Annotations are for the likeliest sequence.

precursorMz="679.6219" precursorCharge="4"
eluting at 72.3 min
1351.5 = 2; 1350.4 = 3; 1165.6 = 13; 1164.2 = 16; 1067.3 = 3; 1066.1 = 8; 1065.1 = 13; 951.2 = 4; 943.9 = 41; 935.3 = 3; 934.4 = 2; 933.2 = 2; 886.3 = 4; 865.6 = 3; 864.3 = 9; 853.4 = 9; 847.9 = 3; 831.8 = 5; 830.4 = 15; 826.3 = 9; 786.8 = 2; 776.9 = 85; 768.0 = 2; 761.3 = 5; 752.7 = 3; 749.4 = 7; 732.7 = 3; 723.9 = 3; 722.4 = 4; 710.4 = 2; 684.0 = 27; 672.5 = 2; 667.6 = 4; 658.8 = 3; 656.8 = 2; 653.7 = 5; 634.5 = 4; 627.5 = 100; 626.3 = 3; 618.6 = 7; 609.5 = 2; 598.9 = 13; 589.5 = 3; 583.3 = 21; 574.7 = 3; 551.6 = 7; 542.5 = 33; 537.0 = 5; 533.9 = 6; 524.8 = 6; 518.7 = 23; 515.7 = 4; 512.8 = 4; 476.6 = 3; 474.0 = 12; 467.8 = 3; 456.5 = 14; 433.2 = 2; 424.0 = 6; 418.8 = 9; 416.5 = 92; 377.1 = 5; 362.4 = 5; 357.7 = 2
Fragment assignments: 830.4 -> y3, 598.9 -> y6^2+, 776.9 -> y9^2+, 826.3 -> y10^2+, 864.3 -> b6, 951.2 -> b7, 1065.1 -> b8, 1164.2 -> b9, 1350.4 -> b10, 943.9 -> b15^2+, 933.2 -> b7-H2O, 1066.1 -> b8 M+1, 1351.5 -> b10 M+1
Best match: [TMT6plex]-ESSTDDSNVWIGLHDPK[TMT6plex]K[TMT6plex] [very high]
Modifications: a TMT 6/10/11-plex tag on the N-terminus, a TMT 6/10/11-plex tag on K17 and a TMT 6/10/11-plex tag on K18 | Calculated monoisotopic mass: 2714.4484 Da | Matched intensity: 31% | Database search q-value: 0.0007 | Protein: Lithostathine-1-beta (REG1B, P48304) | Measured neutral mass: 2714.458 Da | Order not shown by the fragments: E1-D6, I11-G12, L13-D15, P16-K18

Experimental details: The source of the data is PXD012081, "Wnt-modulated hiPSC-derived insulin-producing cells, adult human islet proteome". organism=Homo sapiens. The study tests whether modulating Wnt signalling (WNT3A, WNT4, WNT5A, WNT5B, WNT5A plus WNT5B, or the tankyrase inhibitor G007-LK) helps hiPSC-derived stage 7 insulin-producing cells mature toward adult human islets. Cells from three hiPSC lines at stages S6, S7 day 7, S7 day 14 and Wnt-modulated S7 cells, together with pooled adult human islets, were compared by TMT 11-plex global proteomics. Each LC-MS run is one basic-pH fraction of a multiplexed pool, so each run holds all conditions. Sample conditions: run type: fraction series; material: hiPSC-derived pancreatic endocrine cells and adult pancreatic islets (mixed in TMT pool); extract: basic pH reversed-phase peptide fraction. The protease used was trypsin. Mass spectrometer Orbitrap Fusion, fragmentation CID. Fragment m/z values are accurate only to about 0.5.